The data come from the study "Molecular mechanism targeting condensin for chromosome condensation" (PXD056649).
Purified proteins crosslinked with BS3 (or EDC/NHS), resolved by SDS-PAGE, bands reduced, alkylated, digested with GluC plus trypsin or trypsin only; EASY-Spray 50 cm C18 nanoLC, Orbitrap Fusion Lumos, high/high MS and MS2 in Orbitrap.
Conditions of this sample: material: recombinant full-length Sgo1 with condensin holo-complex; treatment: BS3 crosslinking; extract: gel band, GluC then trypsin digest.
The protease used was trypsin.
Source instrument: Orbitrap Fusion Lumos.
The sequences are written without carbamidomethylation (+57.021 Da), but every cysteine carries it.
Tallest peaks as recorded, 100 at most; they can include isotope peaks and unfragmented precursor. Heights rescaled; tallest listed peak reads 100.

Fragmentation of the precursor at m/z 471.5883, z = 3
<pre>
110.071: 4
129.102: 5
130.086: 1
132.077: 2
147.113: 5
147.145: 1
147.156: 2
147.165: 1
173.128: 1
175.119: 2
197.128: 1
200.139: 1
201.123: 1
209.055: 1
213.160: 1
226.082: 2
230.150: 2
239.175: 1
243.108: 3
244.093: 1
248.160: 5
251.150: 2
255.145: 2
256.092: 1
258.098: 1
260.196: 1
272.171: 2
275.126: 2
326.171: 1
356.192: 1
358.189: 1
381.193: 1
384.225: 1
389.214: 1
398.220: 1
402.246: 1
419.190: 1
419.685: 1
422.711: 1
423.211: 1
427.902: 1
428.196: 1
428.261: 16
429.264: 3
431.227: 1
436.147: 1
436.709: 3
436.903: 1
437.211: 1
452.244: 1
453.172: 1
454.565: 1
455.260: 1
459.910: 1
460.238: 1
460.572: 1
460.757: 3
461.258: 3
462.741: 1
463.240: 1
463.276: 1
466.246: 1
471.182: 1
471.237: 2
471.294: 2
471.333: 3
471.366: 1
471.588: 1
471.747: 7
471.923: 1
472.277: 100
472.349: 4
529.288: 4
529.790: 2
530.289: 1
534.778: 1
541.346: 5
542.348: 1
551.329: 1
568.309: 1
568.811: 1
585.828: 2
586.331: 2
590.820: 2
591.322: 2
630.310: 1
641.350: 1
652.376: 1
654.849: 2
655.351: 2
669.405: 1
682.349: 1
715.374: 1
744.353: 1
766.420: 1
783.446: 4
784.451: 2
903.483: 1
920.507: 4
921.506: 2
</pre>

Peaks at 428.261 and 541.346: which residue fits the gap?
Delta = 113.085; match: leucine or isoleucine (L/I) (residue mass 113.084).

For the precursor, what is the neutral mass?
It is 1411.743 Da, since (m/z − 1.00728) × 3 gives that value.

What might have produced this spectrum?
NQLHHNQIGVPR (99%)

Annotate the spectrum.
428.261,y4
541.346,y5
920.507,y8
783.446,y7
110.071,immonium H
529.288,y9^2+
436.709,b7^2+
460.757,y8^2+
243.108,b2
429.264,y4 iso1
461.258,y8^2+ iso1
226.082,b2-NH3
272.171,y2
921.506,y8 iso1
529.790,y9^2+ iso1
175.119,y1
251.150,internal LH
586.331,y10^2+ iso1
784.451,y7 iso1
585.828,y10^2+
275.126,internal HH
255.145,y2-NH3
669.405,y6
542.348,y5 iso1
428.196,b7-NH3^2+
630.310,b5
641.350,y11-NH3^2+
437.211,b7^2+ iso1
356.192,b3
197.128,internal VP
744.353,b6
452.244,y8-NH3^2+
530.289,y9^2+ iso2
471.588,precursor^3+
471.923,precursor^3+ iso1
652.376,y6-NH3
903.483,y8-NH3
766.420,y7-NH3